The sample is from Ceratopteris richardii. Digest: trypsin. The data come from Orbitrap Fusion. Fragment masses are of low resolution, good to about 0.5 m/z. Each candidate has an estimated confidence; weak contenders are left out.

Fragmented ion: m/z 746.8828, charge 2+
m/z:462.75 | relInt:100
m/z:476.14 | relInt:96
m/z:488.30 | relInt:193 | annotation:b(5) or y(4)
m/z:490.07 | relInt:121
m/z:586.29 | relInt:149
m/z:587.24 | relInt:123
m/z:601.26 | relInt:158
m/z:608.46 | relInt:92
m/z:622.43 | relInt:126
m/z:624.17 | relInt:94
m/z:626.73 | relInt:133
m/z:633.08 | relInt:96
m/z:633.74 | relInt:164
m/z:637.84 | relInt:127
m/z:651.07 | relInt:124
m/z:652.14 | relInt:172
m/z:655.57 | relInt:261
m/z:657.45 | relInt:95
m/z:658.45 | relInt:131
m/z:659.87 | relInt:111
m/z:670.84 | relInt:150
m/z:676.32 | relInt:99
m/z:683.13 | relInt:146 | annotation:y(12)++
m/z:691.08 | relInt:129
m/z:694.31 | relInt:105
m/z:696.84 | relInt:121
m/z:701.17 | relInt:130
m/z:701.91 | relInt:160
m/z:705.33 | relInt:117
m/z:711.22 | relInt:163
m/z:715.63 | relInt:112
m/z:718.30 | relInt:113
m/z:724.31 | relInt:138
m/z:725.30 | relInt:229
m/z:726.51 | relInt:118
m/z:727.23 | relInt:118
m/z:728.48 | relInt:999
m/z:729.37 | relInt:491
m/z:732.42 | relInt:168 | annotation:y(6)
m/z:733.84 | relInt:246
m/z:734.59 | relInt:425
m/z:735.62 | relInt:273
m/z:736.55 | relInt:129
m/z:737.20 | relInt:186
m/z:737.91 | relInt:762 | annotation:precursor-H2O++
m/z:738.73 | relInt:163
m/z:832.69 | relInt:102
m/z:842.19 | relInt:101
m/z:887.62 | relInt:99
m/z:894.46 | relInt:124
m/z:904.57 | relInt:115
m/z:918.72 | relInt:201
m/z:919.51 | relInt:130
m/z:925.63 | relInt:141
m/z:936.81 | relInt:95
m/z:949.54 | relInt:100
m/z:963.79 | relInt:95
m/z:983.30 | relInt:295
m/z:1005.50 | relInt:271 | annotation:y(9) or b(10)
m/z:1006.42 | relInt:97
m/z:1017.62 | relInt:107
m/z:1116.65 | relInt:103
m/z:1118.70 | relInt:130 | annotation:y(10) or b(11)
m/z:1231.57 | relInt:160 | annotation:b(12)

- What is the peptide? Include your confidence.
  AGVM(ox)LSSVDELLDK [confident, 99%]

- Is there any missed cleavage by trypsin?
  No, none.